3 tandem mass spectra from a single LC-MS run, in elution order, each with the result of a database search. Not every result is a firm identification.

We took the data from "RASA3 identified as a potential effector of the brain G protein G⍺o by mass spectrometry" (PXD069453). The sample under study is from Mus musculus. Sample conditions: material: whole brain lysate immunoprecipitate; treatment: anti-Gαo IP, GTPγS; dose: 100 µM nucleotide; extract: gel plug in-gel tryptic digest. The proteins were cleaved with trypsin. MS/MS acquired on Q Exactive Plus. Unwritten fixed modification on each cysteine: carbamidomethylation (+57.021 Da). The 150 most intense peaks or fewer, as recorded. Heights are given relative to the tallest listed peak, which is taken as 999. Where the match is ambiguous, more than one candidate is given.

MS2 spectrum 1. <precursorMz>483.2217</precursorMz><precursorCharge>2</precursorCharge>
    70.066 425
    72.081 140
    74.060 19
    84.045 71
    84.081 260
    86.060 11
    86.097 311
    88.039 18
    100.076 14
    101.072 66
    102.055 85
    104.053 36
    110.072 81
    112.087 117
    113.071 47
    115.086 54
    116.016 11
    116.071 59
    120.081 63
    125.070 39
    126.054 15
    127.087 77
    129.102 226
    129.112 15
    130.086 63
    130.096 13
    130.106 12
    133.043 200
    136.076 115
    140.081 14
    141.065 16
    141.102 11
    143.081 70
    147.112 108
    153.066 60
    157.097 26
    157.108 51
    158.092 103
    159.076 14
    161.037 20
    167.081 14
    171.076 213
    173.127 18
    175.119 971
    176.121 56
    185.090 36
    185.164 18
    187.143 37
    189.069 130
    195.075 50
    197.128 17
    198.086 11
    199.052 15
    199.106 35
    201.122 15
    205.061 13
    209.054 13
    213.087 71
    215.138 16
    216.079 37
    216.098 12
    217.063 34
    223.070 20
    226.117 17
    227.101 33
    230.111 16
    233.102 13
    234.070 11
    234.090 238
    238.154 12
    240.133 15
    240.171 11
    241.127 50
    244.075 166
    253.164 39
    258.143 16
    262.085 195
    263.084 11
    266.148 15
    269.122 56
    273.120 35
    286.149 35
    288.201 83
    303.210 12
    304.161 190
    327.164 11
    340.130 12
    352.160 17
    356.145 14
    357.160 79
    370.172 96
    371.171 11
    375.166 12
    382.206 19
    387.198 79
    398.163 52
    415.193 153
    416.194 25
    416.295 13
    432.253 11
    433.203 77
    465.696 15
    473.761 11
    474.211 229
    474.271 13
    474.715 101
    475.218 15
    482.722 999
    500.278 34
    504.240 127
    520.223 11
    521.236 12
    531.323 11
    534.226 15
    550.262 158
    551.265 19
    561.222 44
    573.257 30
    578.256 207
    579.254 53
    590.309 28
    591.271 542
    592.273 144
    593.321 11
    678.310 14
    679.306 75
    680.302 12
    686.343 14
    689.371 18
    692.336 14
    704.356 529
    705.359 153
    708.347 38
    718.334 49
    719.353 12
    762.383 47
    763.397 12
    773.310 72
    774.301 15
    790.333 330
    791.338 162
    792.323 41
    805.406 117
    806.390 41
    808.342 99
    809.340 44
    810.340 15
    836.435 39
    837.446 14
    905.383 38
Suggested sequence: CTLSAEER
ID confidence: 99%
Mods: only the fixed ones; Formula: C37H64N12O16S; Explained intensity: 46%; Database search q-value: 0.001; Neutral mass: 964.429 Da; Peptide ends: one end was not made by the enzyme
Ion assignments:
74.060 → imm(T)
84.045 → imm(E-H2O)
86.097 → imm(L/I)
102.055 → imm(E)
112.087 → imm(R-NH3)
129.112 → imm(R)
133.043 → a1
141.065 → int(SA-H2O)
157.108 → y1-H2O
158.092 → y1-NH3
159.076 → int(SA)
173.127 → int(LS-CO)
175.119 → y1
176.121 → y1 isotope
187.143 → int(TL-CO)
197.128 → int(TL-H2O)
201.122 → int(LS)
215.138 → int(TL)
234.090 → a2
244.075 → b2-H2O
262.085 → b2
286.149 → y2-H2O
304.161 → y2
357.160 → b3-H2O
375.166 → b3
415.193 → y3-H2O
416.194 → y3-H2O isotope
433.203 → y3
474.211 → p-H2O²⁺
474.715 → p-H2O²⁺ isotope
475.218 → p-H2O²⁺ 2nd isotope
504.240 → y4
573.257 → y5-H2O
591.271 → y5
592.273 → y5 isotope
686.343 → y6-H2O
704.356 → y6
705.359 → y6 isotope
773.310 → b7-H2O
805.406 → y7

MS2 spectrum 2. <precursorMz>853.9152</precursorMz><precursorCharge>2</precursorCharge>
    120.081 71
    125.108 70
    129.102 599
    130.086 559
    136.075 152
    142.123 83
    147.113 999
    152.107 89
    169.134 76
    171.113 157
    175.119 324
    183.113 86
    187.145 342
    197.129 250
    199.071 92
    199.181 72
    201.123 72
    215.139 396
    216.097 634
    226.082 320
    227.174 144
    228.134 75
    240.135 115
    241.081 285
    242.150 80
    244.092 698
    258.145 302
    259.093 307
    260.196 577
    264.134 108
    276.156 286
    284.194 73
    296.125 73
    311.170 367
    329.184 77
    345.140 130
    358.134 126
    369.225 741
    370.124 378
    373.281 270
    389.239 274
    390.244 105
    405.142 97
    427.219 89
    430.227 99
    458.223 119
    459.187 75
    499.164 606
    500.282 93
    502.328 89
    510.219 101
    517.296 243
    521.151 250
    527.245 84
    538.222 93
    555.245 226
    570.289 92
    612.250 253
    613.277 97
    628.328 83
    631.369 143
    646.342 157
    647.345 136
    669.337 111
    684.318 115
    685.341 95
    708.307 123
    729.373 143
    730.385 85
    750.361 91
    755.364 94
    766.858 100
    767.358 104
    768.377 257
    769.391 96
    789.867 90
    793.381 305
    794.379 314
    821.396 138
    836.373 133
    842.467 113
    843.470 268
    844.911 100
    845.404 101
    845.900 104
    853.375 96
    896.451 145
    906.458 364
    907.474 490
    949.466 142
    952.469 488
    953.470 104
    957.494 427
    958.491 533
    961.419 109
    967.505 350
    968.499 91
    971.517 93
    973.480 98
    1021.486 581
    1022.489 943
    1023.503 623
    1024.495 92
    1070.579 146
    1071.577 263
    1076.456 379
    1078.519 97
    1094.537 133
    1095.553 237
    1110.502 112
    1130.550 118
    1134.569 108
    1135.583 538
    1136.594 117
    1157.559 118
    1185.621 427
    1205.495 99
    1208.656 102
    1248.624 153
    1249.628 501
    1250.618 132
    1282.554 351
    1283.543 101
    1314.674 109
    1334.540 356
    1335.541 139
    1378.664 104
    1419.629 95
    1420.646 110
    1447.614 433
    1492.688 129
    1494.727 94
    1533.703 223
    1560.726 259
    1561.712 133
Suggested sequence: LTNENLDLM[+15.9949]EQLEK with an M+1 precursor
ID confidence: 70%
Other possibilities: LTNEN[+0.9840]LDLM[+15.9949]EQLEK 15%
Neutral mass: 1705.816 Da (M+1 peak)
Ion assignments, assuming the first:
129.102 → y1-H2O
130.086 → y1-NH3
147.113 → y1
187.145 → a2
197.129 → b2-H2O
215.139 → b2
258.145 → y2-H2O
276.156 → y2
311.170 → b3-H2O
329.184 → b3
345.140 → int(TNE)
358.134 → int(NEN)
389.239 → y3
390.244 → y3 isotope
405.142 → int(M[+15.9949]EQ)
430.227 → a4
458.223 → b4
517.296 → y4
555.245 → b5-NH3
628.328 → y5-H2O
646.342 → y5
647.345 → y5 isotope
685.341 → b6
729.373 → y6-CH4SO
793.381 → y6
794.379 → y6 isotope
844.911 → p-NH3²⁺
906.458 → y7
957.494 → y8-CH4SO
958.491 → y8-CH4SO isotope
1021.486 → y8
1022.489 → y8 isotope
1134.569 → y9
1248.624 → y10
1249.628 → y10 isotope

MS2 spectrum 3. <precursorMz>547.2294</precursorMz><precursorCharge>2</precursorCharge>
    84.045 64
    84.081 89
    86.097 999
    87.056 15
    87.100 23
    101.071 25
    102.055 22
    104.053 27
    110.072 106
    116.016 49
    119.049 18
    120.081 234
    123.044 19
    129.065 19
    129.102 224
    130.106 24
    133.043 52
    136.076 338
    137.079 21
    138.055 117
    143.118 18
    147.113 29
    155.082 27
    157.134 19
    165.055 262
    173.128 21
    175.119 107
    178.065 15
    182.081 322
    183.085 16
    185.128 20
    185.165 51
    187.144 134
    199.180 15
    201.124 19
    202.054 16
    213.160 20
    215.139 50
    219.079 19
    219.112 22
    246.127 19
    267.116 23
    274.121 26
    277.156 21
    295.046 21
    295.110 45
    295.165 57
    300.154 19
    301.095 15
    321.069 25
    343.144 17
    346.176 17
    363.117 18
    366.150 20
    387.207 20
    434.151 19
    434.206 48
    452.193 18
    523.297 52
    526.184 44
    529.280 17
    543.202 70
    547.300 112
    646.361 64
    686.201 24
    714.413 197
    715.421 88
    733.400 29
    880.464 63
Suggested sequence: YMACCLLY
ID confidence: 80%
Neutral mass: 1092.444 Da
Ion assignments:
86.097 → imm(L/I)
87.100 → imm(L/I) isotope
104.053 → imm(M)
133.043 → imm(C(cam))
136.076 → imm(Y)
137.079 → imm(Y) isotope
182.081 → y1
183.085 → y1 isotope
246.127 → int(CL-CO)
267.116 → a2
274.121 → int(CL)
277.156 → y2-H2O
295.110 → b2
295.165 → y2
321.069 → int(CC)
363.117 → int(MAC)
366.150 → b3
387.207 → int(CLL)
434.151 → int(CCL)
526.184 → b4
686.201 → b5